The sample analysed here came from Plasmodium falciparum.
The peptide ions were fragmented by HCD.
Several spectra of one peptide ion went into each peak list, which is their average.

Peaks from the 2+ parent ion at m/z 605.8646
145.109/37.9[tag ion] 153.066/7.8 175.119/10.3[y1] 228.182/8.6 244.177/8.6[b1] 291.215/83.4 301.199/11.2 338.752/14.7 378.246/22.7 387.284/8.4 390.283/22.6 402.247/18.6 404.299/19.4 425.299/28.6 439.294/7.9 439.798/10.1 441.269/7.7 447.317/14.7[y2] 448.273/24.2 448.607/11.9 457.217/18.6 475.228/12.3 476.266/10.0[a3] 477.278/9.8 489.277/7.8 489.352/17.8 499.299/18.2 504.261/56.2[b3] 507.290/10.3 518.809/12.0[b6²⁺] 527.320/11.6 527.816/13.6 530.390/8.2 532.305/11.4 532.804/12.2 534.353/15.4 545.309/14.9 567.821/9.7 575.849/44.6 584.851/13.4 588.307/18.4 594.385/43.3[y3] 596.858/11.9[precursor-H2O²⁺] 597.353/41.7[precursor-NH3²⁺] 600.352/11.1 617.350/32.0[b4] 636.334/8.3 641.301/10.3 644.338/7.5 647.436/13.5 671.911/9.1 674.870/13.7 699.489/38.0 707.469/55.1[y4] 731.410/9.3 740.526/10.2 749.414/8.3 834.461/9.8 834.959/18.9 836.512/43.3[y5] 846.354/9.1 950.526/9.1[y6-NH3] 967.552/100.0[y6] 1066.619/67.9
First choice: [iTRAQ4plex]-VMEIFK[iTRAQ4plex]R (firm)
Mods: an iTRAQ 4-plex tag on the N-terminus and an iTRAQ 4-plex tag on K6
Elemental formula: C50[13C]6H95N13[15N]2O12S
Calculated mass: 1209.7147 Da
Cleavages seen: 6 of 6
Residues whose order the peaks leave open: none